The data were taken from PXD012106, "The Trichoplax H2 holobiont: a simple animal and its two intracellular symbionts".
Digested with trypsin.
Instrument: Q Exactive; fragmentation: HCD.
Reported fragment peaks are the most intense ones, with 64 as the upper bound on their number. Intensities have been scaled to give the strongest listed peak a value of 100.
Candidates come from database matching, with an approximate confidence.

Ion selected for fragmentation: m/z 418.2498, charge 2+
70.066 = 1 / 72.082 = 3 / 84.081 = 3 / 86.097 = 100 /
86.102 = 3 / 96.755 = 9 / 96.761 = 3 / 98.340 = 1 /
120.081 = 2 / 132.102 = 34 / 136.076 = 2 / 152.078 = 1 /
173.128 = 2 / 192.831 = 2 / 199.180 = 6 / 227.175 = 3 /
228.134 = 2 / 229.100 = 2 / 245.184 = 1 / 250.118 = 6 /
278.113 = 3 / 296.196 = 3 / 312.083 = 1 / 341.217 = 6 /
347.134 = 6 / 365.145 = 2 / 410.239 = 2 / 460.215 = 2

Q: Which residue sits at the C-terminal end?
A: L/I (leucine or isoleucine).

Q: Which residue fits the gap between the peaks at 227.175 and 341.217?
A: Gap: 114.042 | Match: asparagine (N) | Residue mass: 114.043

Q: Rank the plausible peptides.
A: LINYSLL [probable]

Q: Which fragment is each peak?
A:
86.097	imm L/I
132.102	y1
136.076	imm Y
199.180	a2
227.175	b2
228.134	int(IN)
245.184	y2
250.118	int(NY-CO)
278.113	int(NY)
341.217	b3
347.134	int(NYS-H2O)
365.145	int(NYS)

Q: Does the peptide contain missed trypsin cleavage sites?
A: Count: 0.